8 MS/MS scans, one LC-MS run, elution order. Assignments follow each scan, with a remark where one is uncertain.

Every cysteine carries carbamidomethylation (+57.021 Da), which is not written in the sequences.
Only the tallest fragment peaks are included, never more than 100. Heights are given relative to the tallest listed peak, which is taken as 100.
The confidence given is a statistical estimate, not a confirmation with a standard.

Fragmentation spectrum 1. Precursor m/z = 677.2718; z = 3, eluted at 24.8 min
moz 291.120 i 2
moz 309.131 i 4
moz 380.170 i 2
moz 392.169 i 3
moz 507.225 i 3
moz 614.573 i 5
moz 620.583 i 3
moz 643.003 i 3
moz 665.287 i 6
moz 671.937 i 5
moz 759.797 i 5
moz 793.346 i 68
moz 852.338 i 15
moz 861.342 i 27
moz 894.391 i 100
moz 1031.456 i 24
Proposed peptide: NGHADECNTHTGACLGCR [0.90]
Modifications: only the fixed ones; Elemental formula: C76H120N30O30S3; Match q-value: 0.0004; Termini: one end was not made by the enzyme; Stretches of unproven order: N1-H3, D5-T9, G12-A13, C14-L15, G16-R18
Identified fragments: b3-H2O (291.120); b3 (309.131); b4 (380.170); y3 (392.169); y9-H2O^2 (507.225); y5 (665.287); y13-NH3^2 (759.797); y7 (793.346); y15-H2O^2 (852.338); y15^2 (861.342); y8 (894.391); y9 (1031.456)

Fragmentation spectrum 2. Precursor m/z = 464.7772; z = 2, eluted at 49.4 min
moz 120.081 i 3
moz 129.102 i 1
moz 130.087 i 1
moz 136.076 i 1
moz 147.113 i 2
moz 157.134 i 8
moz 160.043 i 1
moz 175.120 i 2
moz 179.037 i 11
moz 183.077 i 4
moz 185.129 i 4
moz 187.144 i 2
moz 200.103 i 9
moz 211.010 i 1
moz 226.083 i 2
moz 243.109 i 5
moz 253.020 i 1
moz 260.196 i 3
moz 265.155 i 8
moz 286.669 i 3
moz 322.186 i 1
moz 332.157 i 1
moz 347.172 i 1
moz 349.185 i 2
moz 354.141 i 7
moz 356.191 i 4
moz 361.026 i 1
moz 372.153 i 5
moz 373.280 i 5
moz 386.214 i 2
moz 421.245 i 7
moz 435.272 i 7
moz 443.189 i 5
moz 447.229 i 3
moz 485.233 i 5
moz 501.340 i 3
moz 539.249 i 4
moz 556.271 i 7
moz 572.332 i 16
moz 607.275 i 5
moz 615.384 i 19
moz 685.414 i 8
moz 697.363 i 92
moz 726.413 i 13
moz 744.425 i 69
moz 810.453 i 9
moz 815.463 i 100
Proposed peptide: LAENQLLK [0.99]
Modifications: none; Elemental formula: C41H73N11O13; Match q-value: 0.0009; Termini: one end was not made by the enzyme; Stretches of unproven order: none
Identified fragments: y1-H2O (129.102); y1-NH3 (130.087); y1 (147.113); a2 (157.134); b2 (185.129); int(NQ) (243.109); y2 (260.196); int(ENQ-H2O) (354.141); int(NQL) (356.191); int(ENQ) (372.153); y3 (373.280); int(AENQ) (443.189); int(ENQL) (485.233); y4 (501.340); b5-NH3 (539.249); b5 (556.271); y5 (615.384); y6-H2O (726.413); y6 (744.425); y7 (815.463)

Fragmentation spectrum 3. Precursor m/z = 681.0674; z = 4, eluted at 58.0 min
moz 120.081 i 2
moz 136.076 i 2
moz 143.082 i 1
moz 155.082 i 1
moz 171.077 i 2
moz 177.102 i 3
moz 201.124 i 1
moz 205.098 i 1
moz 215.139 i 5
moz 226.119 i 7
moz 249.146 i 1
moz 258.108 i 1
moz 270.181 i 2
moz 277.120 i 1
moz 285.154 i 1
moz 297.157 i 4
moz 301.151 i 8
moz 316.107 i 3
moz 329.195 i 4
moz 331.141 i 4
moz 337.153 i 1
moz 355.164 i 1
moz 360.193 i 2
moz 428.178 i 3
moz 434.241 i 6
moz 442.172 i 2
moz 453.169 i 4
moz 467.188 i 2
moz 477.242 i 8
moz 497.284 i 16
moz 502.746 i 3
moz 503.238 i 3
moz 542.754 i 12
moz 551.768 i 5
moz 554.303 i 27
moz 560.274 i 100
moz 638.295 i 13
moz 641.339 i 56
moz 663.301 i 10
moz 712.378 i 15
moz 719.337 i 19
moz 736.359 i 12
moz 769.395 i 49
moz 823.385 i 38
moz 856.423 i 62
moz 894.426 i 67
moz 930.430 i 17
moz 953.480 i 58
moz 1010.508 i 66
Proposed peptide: GFSGLQGP[+15.9949]P[+15.9949]GPP[+15.9949]GSP[+15.9949]GEQGPSGASGPAGPR [0.35]
Identified fragments: F immonium (120.081); int(GP[+15.9949]-CO) (143.082); int(GP) (155.082); int(GP[+15.9949]) (171.077); a2 (177.102); b2 (205.098); int(GPA) (226.119); y5^2 (249.146); int(EQ) (258.108); y3 (329.195); b4-H2O (331.141); int(PP[+15.9949]GS) (355.164); int(P[+15.9949]GEQ) (428.178); y11^2 (477.242); y5 (497.284); y6 (554.303); y7 (641.339); y8 (712.378); y16^2 (719.337); y9 (769.395); y10 (856.423); b10 (930.430); y11 (953.480); y12 (1010.508)

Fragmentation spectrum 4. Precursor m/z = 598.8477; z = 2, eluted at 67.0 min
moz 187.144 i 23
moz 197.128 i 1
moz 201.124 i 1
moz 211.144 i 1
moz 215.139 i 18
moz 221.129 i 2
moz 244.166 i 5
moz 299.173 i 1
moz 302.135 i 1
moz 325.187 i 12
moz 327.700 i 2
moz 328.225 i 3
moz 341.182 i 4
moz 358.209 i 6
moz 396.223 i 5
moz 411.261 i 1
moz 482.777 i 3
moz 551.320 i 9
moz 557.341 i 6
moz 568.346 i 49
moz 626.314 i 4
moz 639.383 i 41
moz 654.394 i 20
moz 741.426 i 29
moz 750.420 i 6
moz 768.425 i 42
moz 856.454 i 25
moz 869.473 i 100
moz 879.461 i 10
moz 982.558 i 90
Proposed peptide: TLLTEAPLNPK [0.99]
Modifications: none; Elemental formula: C54H93N13O17; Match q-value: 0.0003; Termini: one end was not made by the enzyme; Stretches of unproven order: T1-L2, P7-L8, P10-K11
Identified fragments: a2 (187.144); b2-H2O (197.128); int(PL) (211.144); b2 (215.139); y2 (244.166); int(TEA) (302.135); int(PLN) (325.187); b3 (328.225); y3-NH3 (341.182); y3 (358.209); int(APLN) (396.223); b4-H2O (411.261); y9-H2O^2 (482.777); y5-NH3 (551.320); y5 (568.346); y6 (639.383); y7-H2O (750.420); y7 (768.425); y8 (869.473); y9 (982.558)

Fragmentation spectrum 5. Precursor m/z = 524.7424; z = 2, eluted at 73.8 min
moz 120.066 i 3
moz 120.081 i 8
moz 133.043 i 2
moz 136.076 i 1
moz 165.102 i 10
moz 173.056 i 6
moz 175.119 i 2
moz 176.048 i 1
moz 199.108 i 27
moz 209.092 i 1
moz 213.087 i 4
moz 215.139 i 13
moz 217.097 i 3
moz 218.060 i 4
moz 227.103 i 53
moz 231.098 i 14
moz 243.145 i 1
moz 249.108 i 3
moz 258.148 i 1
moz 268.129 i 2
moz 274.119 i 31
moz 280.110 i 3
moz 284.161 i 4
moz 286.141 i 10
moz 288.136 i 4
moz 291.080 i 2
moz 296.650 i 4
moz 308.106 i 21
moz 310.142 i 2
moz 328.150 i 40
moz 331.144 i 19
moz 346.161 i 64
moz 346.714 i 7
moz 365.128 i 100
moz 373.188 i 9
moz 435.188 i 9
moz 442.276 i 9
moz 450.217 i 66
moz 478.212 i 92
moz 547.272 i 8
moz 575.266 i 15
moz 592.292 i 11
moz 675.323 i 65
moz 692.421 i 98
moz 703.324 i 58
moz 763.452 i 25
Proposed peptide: FCGLPQPET [0.99]
Modifications: only the fixed ones; Elemental formula: C46H69N11O15S; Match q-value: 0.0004; Termini: one end was not made by the enzyme; Stretches of unproven order: F1-C2
Identified fragments: y1 (120.066); F immonium (120.081); C(cam) immonium (133.043); int(PE-CO) (199.108); int(PE-H2O) (209.092); int(CG) (218.060); int(PE) (227.103); y2-H2O (231.098); y2 (249.108); a2 (280.110); b2 (308.106); y3-H2O (328.150); int(CGL) (331.144); y3 (346.161); b3 (365.128); a4 (450.217); b4 (478.212); a5 (547.272); b5 (575.266); b6 (703.324)

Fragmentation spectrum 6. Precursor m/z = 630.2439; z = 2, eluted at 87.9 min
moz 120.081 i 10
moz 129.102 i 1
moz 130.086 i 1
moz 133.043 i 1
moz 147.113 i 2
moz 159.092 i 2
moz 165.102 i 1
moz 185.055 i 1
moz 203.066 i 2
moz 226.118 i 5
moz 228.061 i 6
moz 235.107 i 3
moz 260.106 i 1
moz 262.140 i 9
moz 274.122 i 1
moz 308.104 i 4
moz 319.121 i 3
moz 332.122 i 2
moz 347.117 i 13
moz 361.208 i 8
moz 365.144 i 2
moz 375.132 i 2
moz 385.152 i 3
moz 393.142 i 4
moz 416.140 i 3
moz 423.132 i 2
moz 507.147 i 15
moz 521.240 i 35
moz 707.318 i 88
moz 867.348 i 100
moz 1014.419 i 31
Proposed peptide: [+43.0058]-SDFCWCVDK [0.85]
Modifications: carbamylation on the N-terminus; Elemental formula: C53H74N14O18S2; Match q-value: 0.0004; Stretches of unproven order: S1-D2
Identified fragments: F immonium (120.081); y1-H2O (129.102); y1-NH3 (130.086); C(cam) immonium (133.043); y1 (147.113); W immonium (159.092); b2-H2O (228.061); int(CV) (260.106); y2 (262.140); int(FC) (308.104); int(CW-CO) (319.121); int(CW) (347.117); y3 (361.208); a3 (365.144); b3-H2O (375.132); b3 (393.142); int(DFC) (423.132); int(CWC) (507.147); y4 (521.240); y5 (707.318); y6 (867.348); y7 (1014.419)

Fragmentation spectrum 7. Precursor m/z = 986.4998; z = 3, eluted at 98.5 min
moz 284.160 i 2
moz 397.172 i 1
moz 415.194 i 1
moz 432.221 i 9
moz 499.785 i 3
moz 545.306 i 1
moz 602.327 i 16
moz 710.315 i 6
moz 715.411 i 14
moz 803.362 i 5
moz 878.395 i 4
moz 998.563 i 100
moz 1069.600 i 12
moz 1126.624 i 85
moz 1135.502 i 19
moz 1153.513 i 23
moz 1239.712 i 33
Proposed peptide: GPSGEAGTAGPP[+15.9949]GTP[+15.9949]GPQGLLGAP[+15.9949]GILGLP[+15.9949]GSR [0.35]
Identified fragments: int(P[+15.9949]GI) (284.160); y4-NH3 (415.194); y4 (432.221); y10^2 (499.785); y5 (545.306); y6 (602.327); b9-H2O (710.315); y7 (715.411); y10 (998.563); y11 (1069.600); y12 (1126.624); b14-H2O (1135.502); b14 (1153.513); y13 (1239.712)

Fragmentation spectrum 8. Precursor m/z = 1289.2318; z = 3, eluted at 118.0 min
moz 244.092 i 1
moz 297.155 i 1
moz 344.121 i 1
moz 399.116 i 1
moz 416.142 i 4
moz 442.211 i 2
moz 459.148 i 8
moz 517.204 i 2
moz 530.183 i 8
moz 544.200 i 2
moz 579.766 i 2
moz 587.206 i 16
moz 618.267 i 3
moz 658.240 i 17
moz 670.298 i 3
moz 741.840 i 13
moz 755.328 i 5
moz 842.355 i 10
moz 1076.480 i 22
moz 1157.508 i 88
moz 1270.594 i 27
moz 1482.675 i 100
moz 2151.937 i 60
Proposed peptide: [+43.0058]-GDQDAGACEVNPLACLPQAAACAPDLPAFSHGGFSHN [0.40]
Identified fragments: int(DQ) (244.092); int(PQA) (297.155); b3 (344.121); int(PLAC) (442.211); b4 (459.148); b5 (530.183); b6 (587.206); y6 (618.267); b7 (658.240); y14^2 (741.840); y7 (755.328); y8 (842.355); y21^2 (1076.480); y11 (1157.508); y12 (1270.594); y14 (1482.675); y21 (2151.937)

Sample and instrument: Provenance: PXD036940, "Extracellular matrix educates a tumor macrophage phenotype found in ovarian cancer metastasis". The sample was prepared from Homo sapiens. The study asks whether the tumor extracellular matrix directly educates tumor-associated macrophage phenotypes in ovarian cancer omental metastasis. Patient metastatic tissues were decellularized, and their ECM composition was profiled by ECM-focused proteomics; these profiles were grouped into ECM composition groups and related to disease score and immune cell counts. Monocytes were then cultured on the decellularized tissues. Decellularized tissue sections; ECM enriched, solubilized in 8 M urea, reduced, alkylated, Lys-C and trypsin digested; label-free nanoUPLC-MS/MS (Orbitrap), Mascot search. Sample conditions: clinical group: ovarian cancer metastasis; extract: ECM enrichment, urea solubilization, trypsin digest. The protein sample was treated with trypsin for digestion. Instrument | Q Exactive.